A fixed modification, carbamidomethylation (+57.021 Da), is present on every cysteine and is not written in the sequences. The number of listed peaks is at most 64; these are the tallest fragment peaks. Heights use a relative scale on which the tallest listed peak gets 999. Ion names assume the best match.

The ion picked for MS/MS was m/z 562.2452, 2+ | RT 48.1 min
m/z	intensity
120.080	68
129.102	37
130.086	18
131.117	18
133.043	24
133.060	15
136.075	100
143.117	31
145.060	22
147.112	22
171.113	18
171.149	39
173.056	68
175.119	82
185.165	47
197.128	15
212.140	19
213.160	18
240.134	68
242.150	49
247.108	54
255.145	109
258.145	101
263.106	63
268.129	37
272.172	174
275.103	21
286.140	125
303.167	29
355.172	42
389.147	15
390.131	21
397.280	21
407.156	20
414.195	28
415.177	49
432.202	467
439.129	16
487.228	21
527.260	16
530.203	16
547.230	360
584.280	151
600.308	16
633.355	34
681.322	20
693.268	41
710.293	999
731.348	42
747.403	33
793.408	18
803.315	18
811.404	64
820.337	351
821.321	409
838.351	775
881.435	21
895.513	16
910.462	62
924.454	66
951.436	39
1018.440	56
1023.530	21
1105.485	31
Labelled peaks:
y1 +R 175.119
y2 +P 272.172
y3 +C 432.202
y4 +D 547.230
y5 +Y 710.293
y6 +Q 838.351
y7 +L 951.436
b2 +DG 173.056
b3 +L 286.140
b4 +Q 414.195
y2-17 255.145
y3-17 415.177
y4-17 530.203
y5-17 693.268
y6-18 820.337
y6-17 821.321
b3-18 268.129
a2 145.060
a3 258.145
internal GL-28 143.117
internal GL 171.113
internal LQ 242.150
internal QYD 407.156
internal YDC 439.129
immonium C(cam) 133.043
immonium Y 136.075
ID: DGLQYDCPR
Confidence: firm
Next best: none
Modifications: only the fixed ones; Chemical formula: C46H70N14O17S; Calculated monoisotopic mass: 1122.4764 Da; Backbone bonds with an ion: 7 of 8; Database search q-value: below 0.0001; Protein: Uncharacterized protein (g.11475, A0A1B6G8X8); Order not fixed by the main ion series: D1-G2

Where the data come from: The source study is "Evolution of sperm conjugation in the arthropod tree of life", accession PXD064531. Sample details: organism: Cuerna striata; material: spermatostyles (pooled from several males); extract: SDS-PAGE gel slice, in-gel tryptic digest; fraction: gel slice 4. The enzyme used for digestion was trypsin. Instrument of acquisition: Orbitrap Fusion Lumos.